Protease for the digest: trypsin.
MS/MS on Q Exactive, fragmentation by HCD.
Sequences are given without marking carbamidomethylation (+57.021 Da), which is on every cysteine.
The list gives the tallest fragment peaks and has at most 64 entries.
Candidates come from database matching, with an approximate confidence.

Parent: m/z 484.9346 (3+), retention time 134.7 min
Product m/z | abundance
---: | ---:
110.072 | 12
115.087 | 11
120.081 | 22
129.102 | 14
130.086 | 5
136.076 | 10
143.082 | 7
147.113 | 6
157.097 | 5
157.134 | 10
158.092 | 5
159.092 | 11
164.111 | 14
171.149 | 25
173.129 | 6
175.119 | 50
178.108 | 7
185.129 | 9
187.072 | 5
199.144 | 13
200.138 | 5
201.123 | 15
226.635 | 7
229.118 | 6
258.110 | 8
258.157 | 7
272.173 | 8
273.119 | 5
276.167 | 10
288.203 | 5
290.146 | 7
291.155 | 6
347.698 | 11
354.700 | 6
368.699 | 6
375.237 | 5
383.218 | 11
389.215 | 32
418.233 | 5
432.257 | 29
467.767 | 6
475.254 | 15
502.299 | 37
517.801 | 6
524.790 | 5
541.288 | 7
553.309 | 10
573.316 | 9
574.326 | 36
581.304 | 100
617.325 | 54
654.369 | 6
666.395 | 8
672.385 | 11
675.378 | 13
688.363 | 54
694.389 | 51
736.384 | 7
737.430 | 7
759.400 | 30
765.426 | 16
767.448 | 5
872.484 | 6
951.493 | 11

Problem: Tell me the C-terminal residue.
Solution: That is arginine (R).

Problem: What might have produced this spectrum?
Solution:
  RTPPELAADIVDR	very strong

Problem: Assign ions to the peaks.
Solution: 115.087 is AA-CO internal | 143.082 is AA internal | 157.134 is LA-CO internal | 158.092 is y1-NH3+ | 175.119 is y1+ | 178.108 is b3++ | 185.129 is LA internal | 187.072 is AD internal | 201.123 is DI-CO internal | 226.635 is b4++ | 229.118 is DI internal | 258.110 is AAD internal | 258.157 is b2+ | 273.119 is y2-NH3+ | 290.146 is y2+ | 291.155 is b5++ | 347.698 is b6++ | 383.218 is b7++ | 389.215 is y3+ | 502.299 is y4+ | 553.309 is a5+ | 573.316 is b11-H2O++ | 581.304 is b5+ | 617.325 is y5+ | 666.395 is a6+ | 688.363 is y6+ | 694.389 is b6+ | 737.430 is a7+ | 759.400 is y7+ | 765.426 is b7+ | 872.484 is y8+ | 951.493 is b9+

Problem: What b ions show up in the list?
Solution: b2, b3, b4, b5, b6, b7 and b9.